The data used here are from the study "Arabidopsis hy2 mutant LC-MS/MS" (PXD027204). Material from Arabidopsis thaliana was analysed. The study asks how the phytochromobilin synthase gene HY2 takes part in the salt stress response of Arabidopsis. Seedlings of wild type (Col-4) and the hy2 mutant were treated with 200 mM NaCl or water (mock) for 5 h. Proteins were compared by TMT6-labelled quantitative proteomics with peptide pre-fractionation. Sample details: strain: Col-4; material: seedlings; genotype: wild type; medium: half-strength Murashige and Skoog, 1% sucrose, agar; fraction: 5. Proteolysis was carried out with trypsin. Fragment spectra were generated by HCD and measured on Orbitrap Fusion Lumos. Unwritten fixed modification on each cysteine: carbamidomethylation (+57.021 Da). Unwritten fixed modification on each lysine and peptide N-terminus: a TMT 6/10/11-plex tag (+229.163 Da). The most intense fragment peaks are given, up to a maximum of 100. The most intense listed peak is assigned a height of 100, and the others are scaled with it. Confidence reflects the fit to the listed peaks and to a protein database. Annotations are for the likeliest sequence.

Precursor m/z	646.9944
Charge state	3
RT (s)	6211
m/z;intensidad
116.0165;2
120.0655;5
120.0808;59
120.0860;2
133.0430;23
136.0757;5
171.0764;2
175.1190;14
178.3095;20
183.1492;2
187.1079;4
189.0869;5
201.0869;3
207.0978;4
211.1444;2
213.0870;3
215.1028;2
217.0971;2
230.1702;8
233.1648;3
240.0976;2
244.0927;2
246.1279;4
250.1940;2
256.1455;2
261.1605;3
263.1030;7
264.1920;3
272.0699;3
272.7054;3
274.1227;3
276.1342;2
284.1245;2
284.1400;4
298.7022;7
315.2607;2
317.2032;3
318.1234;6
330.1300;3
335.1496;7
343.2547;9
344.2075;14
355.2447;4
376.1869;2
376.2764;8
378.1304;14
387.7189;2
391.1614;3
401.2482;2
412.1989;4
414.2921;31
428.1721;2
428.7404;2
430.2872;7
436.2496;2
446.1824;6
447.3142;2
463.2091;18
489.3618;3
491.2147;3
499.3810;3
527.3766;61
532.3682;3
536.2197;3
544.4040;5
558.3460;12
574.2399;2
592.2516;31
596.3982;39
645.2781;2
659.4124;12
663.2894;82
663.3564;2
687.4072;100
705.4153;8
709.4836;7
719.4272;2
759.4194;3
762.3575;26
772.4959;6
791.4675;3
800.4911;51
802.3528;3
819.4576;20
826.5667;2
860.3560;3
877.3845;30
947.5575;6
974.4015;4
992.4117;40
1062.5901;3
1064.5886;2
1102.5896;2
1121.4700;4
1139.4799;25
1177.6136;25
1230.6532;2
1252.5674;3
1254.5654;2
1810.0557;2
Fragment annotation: 687.41 b4, 663.29 y5, 527.38 b3, 120.08 imm. F, 800.49 b5, 992.41 y8, 414.29 b2, 592.25 y4, 877.38 y7, 762.36 y6, 1139.48 y9, 1177.61 b8, 133.04 imm. C(cam), 463.21 y3, 378.13 int(FDD), 175.12 y1, 659.41 a4, 343.25 b1, 230.17 intact tag, 263.10 int(FD), 335.15 y2, 772.50 a5, 318.12 y2-NH3, 947.56 b6, 446.18 y3-NH3, 246.13 int(IC-CO), 974.40 y8-H2O, 1121.47 y9-H2O, 187.11 int(DV-CO), 499.38 a3, 1252.57 y10, 536.22 int(CIFD), 1062.59 b7, 330.13 int(DDV), 274.12 int(IC), 261.16 int(IF), 233.16 int(IF-CO), 491.21 int(IFDD), 201.09 int(AE), 860.36 y7-NH3, 574.24 y4-H2O, 215.10 int(DV), 376.19 int(IFD), 315.26 a1, 645.28 y5-H2O
Ranking:
1) IAICIFDDVAEQCR: 99%
Formula: C80[13C]4H136N21[15N]O26S2; Monoisotopic mass: 1937.9542 Da; Precursor error: +3.7 ppm; Bond coverage: 13 of 13; Order taken from the database: none